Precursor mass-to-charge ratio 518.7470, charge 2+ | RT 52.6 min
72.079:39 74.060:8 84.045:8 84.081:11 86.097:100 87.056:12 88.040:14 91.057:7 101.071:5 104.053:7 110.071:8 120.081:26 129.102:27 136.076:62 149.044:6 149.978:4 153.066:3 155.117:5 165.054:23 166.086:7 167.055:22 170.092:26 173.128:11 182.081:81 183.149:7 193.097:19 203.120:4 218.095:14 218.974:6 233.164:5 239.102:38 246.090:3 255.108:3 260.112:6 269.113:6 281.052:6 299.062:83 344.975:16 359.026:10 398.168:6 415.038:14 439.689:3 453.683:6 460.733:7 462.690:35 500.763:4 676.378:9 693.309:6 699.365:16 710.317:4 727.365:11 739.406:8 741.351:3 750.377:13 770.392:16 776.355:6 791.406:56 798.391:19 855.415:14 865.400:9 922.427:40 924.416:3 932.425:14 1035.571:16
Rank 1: NMDRPIAGY
Confidence: 0.99
Chemical formula: C44H69N13O14S; Precursor error: -1.3 ppm; Share of listed intensity explained: 44%; Source protein: Leishmanolysin-like peptidase (LMLN, Q96KR4); Location: 232-240; Measured neutral mass: 1035.479 Da; Order taken from the database: N1-M2, R4-I6
Ion assignments:
72.079 39 unknown
74.060 8 unknown
84.045 8 unknown
84.081 11 unknown
86.097 100 imm L/I
87.056 12 a1
88.040 14 imm D
91.057 7 unknown
101.071 5 unknown
104.053 7 imm M
110.071 8 unknown
120.081 26 unknown
129.102 27 unknown
136.076 62 imm Y
149.044 6 unknown
149.978 4 unknown
153.066 3 unknown
155.117 5 unknown
165.054 23 unknown
166.086 7 unknown
167.055 22 unknown
170.092 26 unknown
173.128 11 unknown
182.081 81 y1
183.149 7 unknown
193.097 19 unknown
203.120 4 unknown
218.095 14 a2
218.974 6 unknown
233.164 5 unknown
239.102 38 y2
246.090 3 b2
255.108 3 unknown
260.112 6 unknown
269.113 6 unknown
281.052 6 unknown
299.062 83 unknown
344.975 16 unknown
359.026 10 unknown
398.168 6 unknown
415.038 14 unknown
439.689 3 unknown
453.683 6 unknown
460.733 7 unknown
462.690 35 unknown
500.763 4 unknown
676.378 9 y6
693.309 6 unknown
699.365 16 a6
710.317 4 unknown
727.365 11 b6
739.406 8 unknown
741.351 3 unknown
750.377 13 unknown
770.392 16 a7
776.355 6 unknown
791.406 56 y7
798.391 19 b7
855.415 14 b8
865.400 9 unknown
922.427 40 unknown
924.416 3 unknown
932.425 14 unknown
1035.571 16 unknown

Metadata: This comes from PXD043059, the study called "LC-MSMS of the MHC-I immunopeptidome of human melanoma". Source species: Homo sapiens. Sample conditions: extract: MHC class I immunoprecipitated peptides. Keep in mind that nobody digested this sample with a protease before measuring it. Instrument | orbitrap.